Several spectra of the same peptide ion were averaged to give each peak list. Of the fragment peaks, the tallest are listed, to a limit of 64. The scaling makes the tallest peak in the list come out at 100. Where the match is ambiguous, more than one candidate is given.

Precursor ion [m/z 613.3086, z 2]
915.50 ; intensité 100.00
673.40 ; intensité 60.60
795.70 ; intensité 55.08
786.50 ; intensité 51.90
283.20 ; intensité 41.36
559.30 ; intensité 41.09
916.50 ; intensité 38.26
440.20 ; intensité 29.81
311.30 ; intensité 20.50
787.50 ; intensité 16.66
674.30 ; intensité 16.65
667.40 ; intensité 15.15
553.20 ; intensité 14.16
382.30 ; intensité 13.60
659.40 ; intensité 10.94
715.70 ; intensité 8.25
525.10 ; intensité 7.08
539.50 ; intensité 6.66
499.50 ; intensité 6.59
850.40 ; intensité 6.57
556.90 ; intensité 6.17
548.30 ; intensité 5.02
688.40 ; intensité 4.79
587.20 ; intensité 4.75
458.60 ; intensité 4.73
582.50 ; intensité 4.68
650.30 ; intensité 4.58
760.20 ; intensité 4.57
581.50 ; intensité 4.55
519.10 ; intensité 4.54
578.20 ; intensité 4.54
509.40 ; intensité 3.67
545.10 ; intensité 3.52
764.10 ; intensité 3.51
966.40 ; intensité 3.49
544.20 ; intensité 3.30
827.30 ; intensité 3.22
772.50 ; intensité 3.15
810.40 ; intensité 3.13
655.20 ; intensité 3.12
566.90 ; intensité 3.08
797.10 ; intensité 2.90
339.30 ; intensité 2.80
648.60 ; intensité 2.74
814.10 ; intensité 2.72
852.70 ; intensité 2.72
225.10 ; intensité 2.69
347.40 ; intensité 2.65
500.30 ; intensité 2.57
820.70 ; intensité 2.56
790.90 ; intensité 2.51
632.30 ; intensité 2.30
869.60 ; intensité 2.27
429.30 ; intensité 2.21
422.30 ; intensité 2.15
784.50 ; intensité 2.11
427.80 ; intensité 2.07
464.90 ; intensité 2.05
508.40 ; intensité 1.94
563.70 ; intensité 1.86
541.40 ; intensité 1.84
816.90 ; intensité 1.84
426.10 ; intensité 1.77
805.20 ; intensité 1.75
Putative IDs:
#1 FYEINPDSIK 0.99
Mods: none; Monoisotopic mass: 1224.6027 Da; Explained intensity: 66%; Bond coverage: 6 of 9; Source protein: Probable cyclic di-GMP phosphodiesterase PdeI (pdeI, P75800); Protein's organism: Escherichia coli; Stretches of unproven order: F1-Y2, P6-D7, I9-K10
Fragment matches:
m/z 283.20: a2
m/z 311.30: b2
m/z 347.40: y3
m/z 422.30: b3-H2O
m/z 440.20: b3
m/z 541.40: y5-H2O
m/z 553.20: b4
m/z 559.30: y5
m/z 650.30: b5-NH3
m/z 667.40: b5
m/z 673.40: y6
m/z 674.30: y6+i
m/z 786.50: y7
m/z 787.50: y7+i
m/z 915.50: y8
m/z 916.50: y8+i
m/z 966.40: b8

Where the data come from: The specimen is from Escherichia coli. Fragmentation technique: CID. Fragments were measured at unit resolution, so match them within 0.5 m/z.